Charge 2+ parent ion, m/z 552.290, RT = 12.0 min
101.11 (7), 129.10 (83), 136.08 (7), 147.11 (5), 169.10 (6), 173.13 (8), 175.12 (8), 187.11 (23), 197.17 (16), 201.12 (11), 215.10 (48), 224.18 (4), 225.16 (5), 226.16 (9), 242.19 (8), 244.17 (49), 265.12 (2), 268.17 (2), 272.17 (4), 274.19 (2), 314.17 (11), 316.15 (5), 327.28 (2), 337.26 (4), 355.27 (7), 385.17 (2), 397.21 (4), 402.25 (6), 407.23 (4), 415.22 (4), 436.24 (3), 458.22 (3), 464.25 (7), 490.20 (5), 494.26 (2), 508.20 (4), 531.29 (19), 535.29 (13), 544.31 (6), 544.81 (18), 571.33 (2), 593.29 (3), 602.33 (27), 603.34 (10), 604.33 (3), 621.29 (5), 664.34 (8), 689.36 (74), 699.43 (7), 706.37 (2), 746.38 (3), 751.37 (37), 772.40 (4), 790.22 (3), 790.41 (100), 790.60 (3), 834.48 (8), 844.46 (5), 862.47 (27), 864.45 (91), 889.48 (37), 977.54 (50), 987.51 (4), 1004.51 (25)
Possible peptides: {"VDVTSAEQVR": "almost certain"}
Modifications: none; Elemental formula: C45H78N14O18; Share of listed intensity explained: 43%; Bonds covered: 9 of 9; Source protein: Flagellar motor switch FliN/Type III secretion HrcQb (DEACI_0262, A0A8S0X717)
Peaks accounted for: 173.13 internal VT-CO, 175.12 y1, 187.11 a2, 201.12 internal VT, 215.10 b2, 274.19 y2, 314.17 b3, 316.15 internal DVT, 397.21 b4-H2O, 402.25 y3, 415.22 b4, 436.24 y8-H2O++, 531.29 y4, 602.33 y5, 689.36 y6, 772.40 y7-H2O, 790.41 y7, 889.48 y8, 1004.51 y9

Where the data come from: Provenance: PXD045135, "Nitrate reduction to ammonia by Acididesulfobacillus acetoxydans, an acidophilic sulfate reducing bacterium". The material is from Acididesulfobacillus acetoxydans. Sample conditions: strain: DSM 29876; material: cells; medium: anoxic basal medium with glycerol and yeast extract; time: mid-exponential phase; treatment: nitrate as electron acceptor (20 mM nitrate). Proteolysis: trypsin. The instrument was Orbitrap Exploris 480, and the fragmentation method was HCD.